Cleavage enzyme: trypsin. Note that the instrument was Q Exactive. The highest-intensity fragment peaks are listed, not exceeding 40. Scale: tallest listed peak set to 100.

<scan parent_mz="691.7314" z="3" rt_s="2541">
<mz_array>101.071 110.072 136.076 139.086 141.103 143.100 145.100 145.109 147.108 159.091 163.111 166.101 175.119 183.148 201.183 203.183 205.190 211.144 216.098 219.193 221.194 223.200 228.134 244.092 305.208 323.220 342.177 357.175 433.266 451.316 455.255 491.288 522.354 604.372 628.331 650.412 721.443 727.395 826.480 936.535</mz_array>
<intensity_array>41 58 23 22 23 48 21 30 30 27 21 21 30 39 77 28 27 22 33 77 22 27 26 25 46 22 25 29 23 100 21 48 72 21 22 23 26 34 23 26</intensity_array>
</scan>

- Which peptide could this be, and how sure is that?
  TGIDQLVVTPISQAQAK(+304.21), 99%

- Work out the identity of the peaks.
  101.071 (immonium Q); 357.175 (int(IDQ)); 451.316 (y1); 522.354 (y2); 628.331 (b6); 650.412 (y3); 721.443 (y4); 727.395 (b7); 936.535 (y6)

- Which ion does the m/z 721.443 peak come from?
  The identity of the m/z 721.443 peak is y4: the last 4 residues (AQAK), charge 1+.

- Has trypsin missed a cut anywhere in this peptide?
  Count: 0.